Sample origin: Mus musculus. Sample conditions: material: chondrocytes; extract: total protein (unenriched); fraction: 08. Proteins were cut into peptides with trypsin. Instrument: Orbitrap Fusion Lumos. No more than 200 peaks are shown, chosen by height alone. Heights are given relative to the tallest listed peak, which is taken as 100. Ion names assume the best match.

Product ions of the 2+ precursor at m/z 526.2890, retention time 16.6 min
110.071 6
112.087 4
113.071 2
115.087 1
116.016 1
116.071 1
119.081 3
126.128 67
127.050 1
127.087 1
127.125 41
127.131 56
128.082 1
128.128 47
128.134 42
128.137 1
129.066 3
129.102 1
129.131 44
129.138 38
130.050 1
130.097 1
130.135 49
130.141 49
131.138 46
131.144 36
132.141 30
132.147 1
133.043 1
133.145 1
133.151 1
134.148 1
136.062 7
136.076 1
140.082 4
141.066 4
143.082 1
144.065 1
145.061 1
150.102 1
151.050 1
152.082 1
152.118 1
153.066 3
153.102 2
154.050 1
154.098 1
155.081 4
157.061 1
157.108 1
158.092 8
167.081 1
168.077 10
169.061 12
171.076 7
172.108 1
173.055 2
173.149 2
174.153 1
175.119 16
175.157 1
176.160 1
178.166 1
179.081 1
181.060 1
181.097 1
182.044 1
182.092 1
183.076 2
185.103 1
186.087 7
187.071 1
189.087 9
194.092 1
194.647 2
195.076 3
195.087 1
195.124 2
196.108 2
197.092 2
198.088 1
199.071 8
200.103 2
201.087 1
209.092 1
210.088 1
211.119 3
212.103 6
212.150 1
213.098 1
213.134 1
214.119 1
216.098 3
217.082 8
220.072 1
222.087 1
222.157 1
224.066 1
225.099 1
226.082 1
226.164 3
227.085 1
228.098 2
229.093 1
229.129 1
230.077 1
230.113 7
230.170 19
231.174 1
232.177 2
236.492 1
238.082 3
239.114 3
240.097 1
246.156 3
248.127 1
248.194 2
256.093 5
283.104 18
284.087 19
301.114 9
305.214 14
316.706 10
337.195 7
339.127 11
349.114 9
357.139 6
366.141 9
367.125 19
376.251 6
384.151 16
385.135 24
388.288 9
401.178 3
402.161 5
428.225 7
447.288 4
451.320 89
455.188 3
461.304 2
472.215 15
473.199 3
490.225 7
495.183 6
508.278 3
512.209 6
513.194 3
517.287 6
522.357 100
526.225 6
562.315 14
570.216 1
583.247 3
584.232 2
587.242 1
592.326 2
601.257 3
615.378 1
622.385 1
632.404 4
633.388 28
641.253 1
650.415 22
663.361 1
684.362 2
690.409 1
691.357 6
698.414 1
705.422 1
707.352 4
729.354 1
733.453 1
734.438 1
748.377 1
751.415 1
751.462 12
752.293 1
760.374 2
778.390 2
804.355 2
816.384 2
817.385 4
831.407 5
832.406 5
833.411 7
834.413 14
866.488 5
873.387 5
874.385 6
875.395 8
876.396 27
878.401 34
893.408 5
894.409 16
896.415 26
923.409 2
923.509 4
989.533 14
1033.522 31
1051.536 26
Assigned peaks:
m/z 126.13: reporter ion
m/z 127.13: reporter ion
m/z 127.13: reporter ion
m/z 128.13: reporter ion
m/z 128.13: reporter ion
m/z 128.14: reporter ion
m/z 129.13: reporter ion
m/z 129.14: reporter ion
m/z 130.14: reporter ion
m/z 130.14: reporter ion
m/z 131.14: reporter ion
m/z 131.14: reporter ion
m/z 132.14: reporter ion
m/z 132.15: reporter ion
m/z 133.15: reporter ion
m/z 133.15: reporter ion
m/z 134.15: reporter ion
m/z 145.06: internal GD-CO
m/z 158.09: a2
m/z 168.08: b2-H2O
m/z 169.06: b2-NH3
m/z 172.11: internal QA-CO
m/z 173.06: internal GD
m/z 186.09: b2
m/z 189.09: internal DT-CO
m/z 199.07: internal DT-H2O
m/z 200.10: internal QA
m/z 212.10: internal TQ-H2O
m/z 217.08: internal DT
m/z 230.11: internal TQ
m/z 283.10: b3-H2O
m/z 284.09: b3-NH3
m/z 301.11: b3
m/z 305.21: tag ion
m/z 384.15: b4-H2O
m/z 385.14: b4-NH3
m/z 402.16: b4
m/z 451.32: y1
m/z 512.21: b5-H2O
m/z 513.19: b5-NH3
m/z 517.29: precursor-H2O++
m/z 522.36: y2
m/z 583.25: b6-H2O
m/z 584.23: b6-NH3
m/z 601.26: b6
m/z 632.40: y3-H2O
m/z 633.39: y3-NH3
m/z 650.42: y3
m/z 733.45: y4-H2O
m/z 734.44: y4-NH3
m/z 751.46: y4
m/z 866.49: y5
m/z 923.51: y6
Hits:
  QGDTQAK(+304.21), very strong
Modifications: a TMTpro tag on K7
Precursor error: +0.4 ppm
Cleavages seen: 6 of 6
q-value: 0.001
Protein's organism: Mus musculus
Observed mass: 1050.563 Da
Order taken from the database: none